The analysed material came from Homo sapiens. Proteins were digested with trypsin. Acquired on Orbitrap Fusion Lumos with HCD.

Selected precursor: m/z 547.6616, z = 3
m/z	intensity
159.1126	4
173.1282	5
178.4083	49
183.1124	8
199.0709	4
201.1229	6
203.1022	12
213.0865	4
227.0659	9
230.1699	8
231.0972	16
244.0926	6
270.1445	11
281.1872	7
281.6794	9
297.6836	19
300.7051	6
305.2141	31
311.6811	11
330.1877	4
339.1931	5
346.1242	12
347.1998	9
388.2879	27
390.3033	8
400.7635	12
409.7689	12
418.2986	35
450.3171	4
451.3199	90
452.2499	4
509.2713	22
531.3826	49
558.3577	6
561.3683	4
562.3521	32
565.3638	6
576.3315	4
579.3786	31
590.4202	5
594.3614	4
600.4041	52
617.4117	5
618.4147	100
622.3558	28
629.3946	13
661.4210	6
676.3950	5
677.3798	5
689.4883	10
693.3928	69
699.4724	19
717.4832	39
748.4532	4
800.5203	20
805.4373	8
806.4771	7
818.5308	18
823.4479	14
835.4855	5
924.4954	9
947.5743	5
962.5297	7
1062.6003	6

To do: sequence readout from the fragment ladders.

From precursor m/z 547.6616 and charge 3+, the neutral mass comes to 1639.963 Da.

Stepping through the y ions from the C-terminus, beginning from water plus a proton (19.018):
y1 451.3199: +432.3021 = K(+304.21)
y2 579.3786: +128.0587 = Q
y4 823.4479: +244.0693 = possibly D + E, or M(+15.99) + P (order not shown)
y5 924.4954: +101.0475 = T
The whole peptide (MH+) lies 716.47 above the last y ion, matching an unread stretch

The b-ion series, read from the N-terminus, with a start of 1.007 (one proton):
b1 418.2986: +417.2913 = L/I with the terminal +304.21
b2 531.3826: +113.0840 = L/I
b3 618.4147: +87.0321 = S
b4 717.4832: +99.0685 = V
b5 818.5308: +101.0476 = T
b6 947.5743: +129.0435 = E
b7 1062.6003: +115.0260 = D
Step from the last b ion to MH+ less water: 560.36 = possibly K(+304.21) + Q (order not shown)

Spectrum assigned to (+304.21)-LLSVTEDQK(+304.21) (calc. 1639.964 Da). Caveat: nothing in these steps tells L from I.

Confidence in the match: 0.99
Fragment ions:
mz,ion
451.3199,y1
579.3786,y2
823.4479,y4
924.4954,y5
418.2986,b1
531.3826,b2
618.4147,b3
717.4832,b4
818.5308,b5
947.5743,b6
1062.6003,b7
561.3683,y2-H2O
562.3521,y2-NH3
281.6794,y2-NH3 2+
676.3950,y3-H2O
677.3798,y3-NH3
339.1931,y3-NH3 2+
805.4373,y4-H2O
600.4041,b3-H2O
699.4724,b4-H2O
800.5203,b5-H2O
390.3033,a1
590.4202,a3
689.4883,a4
173.1282,internal LS-CO
183.1124,internal LS-H2O
201.1229,internal LS
203.1022,internal TE-CO
213.0865,internal TE-H2O
231.0972,internal TE
244.0926,internal DQ
346.1242,internal TED
305.2141,whole tag